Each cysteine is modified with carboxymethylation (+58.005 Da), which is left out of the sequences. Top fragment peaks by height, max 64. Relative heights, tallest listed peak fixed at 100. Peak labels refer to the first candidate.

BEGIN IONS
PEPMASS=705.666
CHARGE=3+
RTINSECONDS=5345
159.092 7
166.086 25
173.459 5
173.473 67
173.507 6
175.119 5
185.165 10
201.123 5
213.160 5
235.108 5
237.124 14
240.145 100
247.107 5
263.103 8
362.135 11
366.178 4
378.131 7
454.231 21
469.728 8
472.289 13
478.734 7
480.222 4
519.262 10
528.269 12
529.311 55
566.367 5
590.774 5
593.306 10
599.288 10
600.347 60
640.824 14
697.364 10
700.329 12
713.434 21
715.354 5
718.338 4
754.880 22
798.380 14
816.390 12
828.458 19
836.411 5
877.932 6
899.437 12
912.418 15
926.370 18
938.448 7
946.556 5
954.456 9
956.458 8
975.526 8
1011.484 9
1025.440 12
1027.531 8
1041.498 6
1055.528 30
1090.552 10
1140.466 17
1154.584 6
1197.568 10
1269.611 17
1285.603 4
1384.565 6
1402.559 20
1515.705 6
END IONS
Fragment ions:
- y1+, 175.119
- y4+, 472.289
- y5+, 529.311
- y6+, 600.347
- y7+, 713.434
- y8+, 828.458
- y9+, 975.526
- y10+, 1090.552
- b3+, 366.178
- b4+, 480.222
- b5+, 593.306
- b8+, 926.370
- b9+, 1025.440
- b10+, 1140.466
- b12+, 1402.559
- internal DFD, 378.131
First choice: EHVNLGCDVDFDIAGPSIR
Confidence: very high
Next best: none close
Molecular formula: C90H139N25O32S
Intensity explained: 32%
Backbone bonds with an ion: 12 of 18
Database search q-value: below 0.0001
Measured neutral mass: 2113.976 Da
Residues the ladder does not order: E1-V3, G6-D8, P16-I18

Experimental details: Sample species: Sus scrofa. The peptides result from digestion with trypsin. Recorded on Orbitrap Fusion.